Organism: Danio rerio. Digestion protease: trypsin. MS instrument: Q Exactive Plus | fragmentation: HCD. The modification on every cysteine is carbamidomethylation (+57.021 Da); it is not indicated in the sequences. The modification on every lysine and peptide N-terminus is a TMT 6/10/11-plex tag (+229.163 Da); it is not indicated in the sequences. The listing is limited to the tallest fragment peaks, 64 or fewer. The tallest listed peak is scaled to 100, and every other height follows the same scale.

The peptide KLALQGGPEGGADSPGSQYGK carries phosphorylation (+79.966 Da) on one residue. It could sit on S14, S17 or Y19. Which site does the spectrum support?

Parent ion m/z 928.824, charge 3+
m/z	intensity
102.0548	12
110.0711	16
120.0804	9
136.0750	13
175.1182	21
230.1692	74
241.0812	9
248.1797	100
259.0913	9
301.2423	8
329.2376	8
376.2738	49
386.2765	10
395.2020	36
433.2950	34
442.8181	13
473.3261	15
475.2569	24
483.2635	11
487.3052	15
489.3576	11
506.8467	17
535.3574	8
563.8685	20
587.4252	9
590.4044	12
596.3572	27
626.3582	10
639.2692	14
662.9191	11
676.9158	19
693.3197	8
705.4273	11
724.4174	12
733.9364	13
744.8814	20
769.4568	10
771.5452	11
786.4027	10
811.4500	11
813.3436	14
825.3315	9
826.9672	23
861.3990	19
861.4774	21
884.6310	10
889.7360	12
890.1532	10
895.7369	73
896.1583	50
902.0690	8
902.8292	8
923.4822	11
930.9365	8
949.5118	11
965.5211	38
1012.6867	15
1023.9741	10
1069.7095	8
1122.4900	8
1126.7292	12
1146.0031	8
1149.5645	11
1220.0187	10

The site of modification is S14; the peptide is KLALQGGPEGGADS[Phospho]PGSQYGK. What is seen for y7 2+ at 483.2635, y5 at 811.4500 and y7 at 965.5211 fits S14 and does not fit S17. Evidence: y3 at 596.3572, y4 at 724.4174 and y7 at 965.5211. Fits S14. Does not fit Y19.

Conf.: 0.99
Ion assignments: Imm-E = 102.05 | Imm-Y = 136.08 | tag ion = 230.17 | y1 = 376.27 | b3 2+ = 386.28 | y2 = 433.30 | b4 2+ = 442.82 | y7 2+ = 483.26 | b5 2+ = 506.85 | b6 2+ = 535.36 | b7 2+ = 563.87 | b1 = 587.43 | y3 = 596.36 | b9 2+ = 676.92 | b10 2+ = 705.43 | y4 = 724.42 | b11 2+ = 733.94 | b12 2+ = 769.46 | b3 = 771.55 | y5 = 811.45 | b13 2+ = 826.97 | b14-H3PO4 2+ = 861.48 | b4 = 884.63 | prec-H3PO4 3+ = 896.16 | y7 = 965.52 | b5 = 1012.69 | b6 = 1069.71 | b7 = 1126.73 | y9-H3PO4 = 1149.56